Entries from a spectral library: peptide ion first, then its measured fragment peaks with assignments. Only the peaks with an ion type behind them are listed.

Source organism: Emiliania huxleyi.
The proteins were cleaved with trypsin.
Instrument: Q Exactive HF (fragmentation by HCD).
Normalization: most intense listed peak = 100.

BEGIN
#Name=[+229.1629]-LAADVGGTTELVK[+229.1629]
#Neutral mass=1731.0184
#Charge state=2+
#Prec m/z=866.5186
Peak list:
213.087/1 <internal TE-H2O>
230.170/100 <cleaved tag>
231.098/2 <internal TE>
258.108/1 <internal AAD>
315.260/20 <a1>
343.255/35 <b1>
359.250/1 <y1-NH3>
376.276/39 <y1>
386.297/6 <a2>
414.292/24 <b2>
457.334/2 <a3>
475.345/12 <y2>
485.329/11 <b3>
588.429/9 <y3>
600.356/52 <b4>
671.430/2 <a5>
699.425/7 <b5>
717.471/2 <y4>
756.447/2 <b6>
813.466/2 <b7>
914.515/2 <b8>
976.588/2 <y7>
1033.610/5 <y8>
1126.596/1 <b10-H2O>
1132.679/4 <y9>
1144.607/3 <b10>
1257.689/2 <b11>
END
Assignment confidence: very strong, 99%

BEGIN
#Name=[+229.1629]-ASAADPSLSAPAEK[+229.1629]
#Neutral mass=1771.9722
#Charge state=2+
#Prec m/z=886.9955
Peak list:
141.102/1 <internal AP-CO>
157.097/1 <internal PS-CO>
167.082/3 <internal PS-H2O>
169.097/3 <internal AP>
185.092/3 <internal PS>
230.170/100 <cleaved tag>
273.212/21 <a1>
298.140/2 <internal PAE>
298.177/1 <internal PSL>
301.207/35 <b1>
360.245/9 <a2>
370.229/1 <b2-H2O>
376.276/32 <y1>
388.239/32 <b2>
431.282/15 <a3>
441.266/1 <b3-H2O>
459.277/37 <b3>
487.308/2 <y2-H2O>
502.318/4 <a4>
505.319/12 <y2>
530.314/17 <b4>
576.354/1 <y3>
627.330/3 <b5-H2O>
645.341/91 <b5>
673.408/47 <y4>
744.445/7 <y5>
811.412/1 <b7-H2O>
829.426/2 <b7>
831.477/6 <y6>
914.514/1 <a8>
942.510/3 <b8>
944.562/2 <y7>
1011.531/1 <b9-H2O>
1029.543/2 <b9>
1031.596/2 <y8>
1100.576/2 <b10>
1128.646/18 <y9>
END
Assignment confidence: very strong, 99%

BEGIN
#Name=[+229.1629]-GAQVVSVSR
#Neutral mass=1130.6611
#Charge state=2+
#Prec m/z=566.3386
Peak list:
112.087/6 <imm R-NH3>
157.109/5 <y1-H2O>
158.093/15 <y1-NH3>
175.119/57 <y1>
230.170/100 <cleaved tag>
245.125/8 <y2-NH3>
259.197/3 <a1>
262.151/4 <y2>
287.192/7 <b1>
330.234/5 <a2>
358.229/8 <b2>
486.288/22 <b3>
557.333/4 <precursor-H2O++>
557.362/5 <a4>
585.356/20 <b4>
684.424/7 <b5>
753.445/4 <b6-H2O>
771.456/5 <b6>
END
Assignment confidence: very strong, 99%